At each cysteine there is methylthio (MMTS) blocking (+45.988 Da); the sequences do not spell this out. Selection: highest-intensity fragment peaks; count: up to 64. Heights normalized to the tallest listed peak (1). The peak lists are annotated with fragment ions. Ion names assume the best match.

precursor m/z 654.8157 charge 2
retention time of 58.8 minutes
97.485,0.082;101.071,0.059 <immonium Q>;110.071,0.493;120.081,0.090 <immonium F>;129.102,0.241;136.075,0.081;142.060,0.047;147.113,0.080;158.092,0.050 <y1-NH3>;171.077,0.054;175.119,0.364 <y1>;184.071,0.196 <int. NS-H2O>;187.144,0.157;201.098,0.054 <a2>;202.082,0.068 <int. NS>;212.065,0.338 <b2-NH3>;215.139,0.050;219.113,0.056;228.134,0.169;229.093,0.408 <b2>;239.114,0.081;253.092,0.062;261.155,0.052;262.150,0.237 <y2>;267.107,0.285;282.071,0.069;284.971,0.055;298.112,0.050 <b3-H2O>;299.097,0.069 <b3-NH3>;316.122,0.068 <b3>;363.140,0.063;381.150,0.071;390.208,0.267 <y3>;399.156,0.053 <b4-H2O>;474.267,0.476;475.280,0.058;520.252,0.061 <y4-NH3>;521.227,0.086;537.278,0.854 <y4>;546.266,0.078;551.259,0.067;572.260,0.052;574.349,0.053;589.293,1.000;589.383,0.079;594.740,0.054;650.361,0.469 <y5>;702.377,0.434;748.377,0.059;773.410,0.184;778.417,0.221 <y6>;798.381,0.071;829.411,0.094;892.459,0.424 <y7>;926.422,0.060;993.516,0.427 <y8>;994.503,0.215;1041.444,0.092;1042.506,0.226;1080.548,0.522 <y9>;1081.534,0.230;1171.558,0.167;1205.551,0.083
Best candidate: NNSTNQIFQSR
Confidence: very high, 99%
Mods: none; Formula: C53H85N19O20; Monoisotopic mass: 1307.6218 Da; Precursor mass error: -3.8 ppm; Bonds covered: 9 of 10; Source protein: Mediator of RNA polymerase II transcription subunit 16 (SIN4, P32259); Location: 413-423; Taxon: Saccharomyces cerevisiae; Neutral mass: 1307.617 Da

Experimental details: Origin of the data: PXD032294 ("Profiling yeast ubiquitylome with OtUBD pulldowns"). Organism of origin: Saccharomyces cerevisiae. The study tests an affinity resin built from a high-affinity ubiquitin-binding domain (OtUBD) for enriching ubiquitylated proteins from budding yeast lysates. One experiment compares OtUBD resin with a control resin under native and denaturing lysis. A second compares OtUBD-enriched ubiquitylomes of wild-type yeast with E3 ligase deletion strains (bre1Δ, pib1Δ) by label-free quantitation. Sample details: material: whole cell lysate, affinity pulldown eluate; medium: YPD; time: mid-exponential phase. Digest: trypsin. The instrument was Q Exactive.